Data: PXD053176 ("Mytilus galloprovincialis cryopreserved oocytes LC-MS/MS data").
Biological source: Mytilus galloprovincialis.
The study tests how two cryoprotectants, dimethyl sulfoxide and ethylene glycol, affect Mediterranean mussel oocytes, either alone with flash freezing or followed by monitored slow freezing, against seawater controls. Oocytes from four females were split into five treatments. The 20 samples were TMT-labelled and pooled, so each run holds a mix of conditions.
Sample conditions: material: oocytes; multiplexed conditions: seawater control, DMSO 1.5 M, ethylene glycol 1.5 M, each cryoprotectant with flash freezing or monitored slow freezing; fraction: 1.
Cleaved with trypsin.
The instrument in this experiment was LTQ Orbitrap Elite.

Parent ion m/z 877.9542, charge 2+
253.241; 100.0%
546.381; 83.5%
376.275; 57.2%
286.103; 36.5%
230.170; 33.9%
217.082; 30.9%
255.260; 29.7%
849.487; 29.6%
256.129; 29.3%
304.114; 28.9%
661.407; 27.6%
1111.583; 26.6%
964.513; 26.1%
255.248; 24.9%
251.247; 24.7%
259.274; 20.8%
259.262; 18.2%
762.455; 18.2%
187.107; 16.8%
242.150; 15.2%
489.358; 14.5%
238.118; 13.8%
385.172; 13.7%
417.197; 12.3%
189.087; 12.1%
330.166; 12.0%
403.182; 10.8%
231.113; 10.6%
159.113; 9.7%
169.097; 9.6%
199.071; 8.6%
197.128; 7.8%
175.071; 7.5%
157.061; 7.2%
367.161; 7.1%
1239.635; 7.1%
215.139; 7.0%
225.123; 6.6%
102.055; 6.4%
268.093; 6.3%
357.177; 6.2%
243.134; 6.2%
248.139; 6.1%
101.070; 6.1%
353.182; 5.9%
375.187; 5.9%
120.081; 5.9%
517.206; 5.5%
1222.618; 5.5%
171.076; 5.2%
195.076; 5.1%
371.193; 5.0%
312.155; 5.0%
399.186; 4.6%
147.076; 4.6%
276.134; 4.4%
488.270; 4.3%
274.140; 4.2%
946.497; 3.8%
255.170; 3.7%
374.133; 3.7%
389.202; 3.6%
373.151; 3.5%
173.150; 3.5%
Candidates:
  VSSELQFDSTDGIK[TMT6plex] [almost certain]
PTMs: a TMT 6/10/11-plex tag on K14
Cleavages seen: 12 of 13
Observed mass: 1753.894 Da
Residues the ladder does not order: V1-S2
Peak identities: 546.381 -> y3, 376.275 -> y1, 286.103 -> internal SSE-H2O, 230.170 -> cleaved tag, 217.082 -> internal SE, 849.487 -> y6, 256.129 -> b3-H2O, 304.114 -> internal SSE, 661.407 -> y4, 1111.583 -> y8, 964.513 -> y7, 762.455 -> y5, 187.107 -> b2, 242.150 -> internal LQ, 489.358 -> y2, 385.172 -> b4-H2O, 417.197 -> internal SSEL, 189.087 -> internal ST, 330.166 -> internal SEL, 403.182 -> b4, 159.113 -> a2, 169.097 -> b2-H2O, 199.071 -> internal SE-H2O, 175.071 -> internal SS, 157.061 -> internal SS-H2O, 1239.635 -> y9, 215.139 -> internal EL-CO, 225.123 -> internal EL-H2O, 102.055 -> immonium E, 243.134 -> internal EL, 248.139 -> internal QF-CO, 101.070 -> immonium Q, 353.182 -> internal ELQ-H2O, 375.187 -> a4, 120.081 -> immonium F, 1222.618 -> y9-NH3, 171.076 -> internal ST-H2O, 371.193 -> internal ELQ, 312.155 -> internal SEL-H2O, 147.076 -> internal SS-CO, 276.134 -> internal QF, 274.140 -> b3, 946.497 -> y7-H2O